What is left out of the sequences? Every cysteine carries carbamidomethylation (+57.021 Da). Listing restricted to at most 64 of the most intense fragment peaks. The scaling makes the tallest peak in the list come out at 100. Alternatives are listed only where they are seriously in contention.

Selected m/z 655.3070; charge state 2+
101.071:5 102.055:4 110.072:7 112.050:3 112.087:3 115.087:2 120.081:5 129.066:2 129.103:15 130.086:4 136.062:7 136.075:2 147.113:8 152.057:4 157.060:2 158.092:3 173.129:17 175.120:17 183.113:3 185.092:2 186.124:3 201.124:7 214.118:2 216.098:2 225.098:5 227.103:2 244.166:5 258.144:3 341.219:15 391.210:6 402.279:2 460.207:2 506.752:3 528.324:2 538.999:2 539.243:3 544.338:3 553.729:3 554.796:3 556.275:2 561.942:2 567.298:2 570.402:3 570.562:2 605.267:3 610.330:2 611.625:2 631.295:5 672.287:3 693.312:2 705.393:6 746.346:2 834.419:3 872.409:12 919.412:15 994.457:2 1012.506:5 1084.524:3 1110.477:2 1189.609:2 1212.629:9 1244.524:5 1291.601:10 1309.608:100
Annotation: 102.06 = E immonium | 112.09 = R-NH3 immonium | 158.09 = y1-NH3+ | 173.13 = a2+ | 175.12 = y1+ | 183.11 = b2-H2O+ | 201.12 = b2+ | 402.28 = y3+ | 705.39 = y6+ | 834.42 = y7+ | 994.46 = y8+ | 1309.61 = precursor+
Best match: LSDCESTDVKR (prob. 0.99)
Monoisotopic mass: 1308.5980 Da
Backbone bonds with an ion: 6 of 10
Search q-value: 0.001
Protein: Probable helicase senataxin (SETX, Q7Z333)
Location: 1365-1375
Taxon: Homo sapiens

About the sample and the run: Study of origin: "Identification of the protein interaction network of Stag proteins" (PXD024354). The biological source of the sample is Homo sapiens. Recorded for this sample: strain: HCT116 RAD21-mAID-mClover OsTIR1; material: chromatin-bound protein immunoprecipitate. Peptides were produced with trypsin as the protease. Data acquired on Q Exactive. Fragment peaks have been charge-reduced to 1+ wherever their charge could be determined.